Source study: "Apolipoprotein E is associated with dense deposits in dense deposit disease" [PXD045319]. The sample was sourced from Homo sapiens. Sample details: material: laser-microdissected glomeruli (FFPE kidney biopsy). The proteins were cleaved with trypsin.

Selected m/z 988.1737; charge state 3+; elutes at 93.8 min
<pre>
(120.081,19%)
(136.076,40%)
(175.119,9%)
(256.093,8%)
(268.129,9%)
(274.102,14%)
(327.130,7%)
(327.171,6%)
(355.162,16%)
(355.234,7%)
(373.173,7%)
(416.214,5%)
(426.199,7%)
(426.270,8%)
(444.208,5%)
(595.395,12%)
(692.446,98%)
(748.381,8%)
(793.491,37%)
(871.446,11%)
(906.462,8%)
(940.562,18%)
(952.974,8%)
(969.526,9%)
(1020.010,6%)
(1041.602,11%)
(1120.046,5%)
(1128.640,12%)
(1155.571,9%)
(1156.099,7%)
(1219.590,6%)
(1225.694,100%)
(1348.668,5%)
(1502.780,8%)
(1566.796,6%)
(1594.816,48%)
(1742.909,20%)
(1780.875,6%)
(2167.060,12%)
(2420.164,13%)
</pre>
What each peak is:
175.119,y1 +R
969.526,y8
1020.010,y19^2+
1120.046,y21^2+ +AE
1219.590,y23^2+ +QA
355.234,b3 +ILQ
426.270,b4 +A
2420.164,y23-H2O
Putative IDs: {"ILQAVQAAEDAAGQALQ[Deamidated]QADHTWATVVR": "very weak", "ILQAVQAAEDAAGQALQQ[Deamidated]ADHTWATVVR": "very weak", "ILQAVQAAEDAAGQ[Deamidated]ALQQADHTWATVVR": "very weak"}
Positional isomers that this scan does not fully resolve.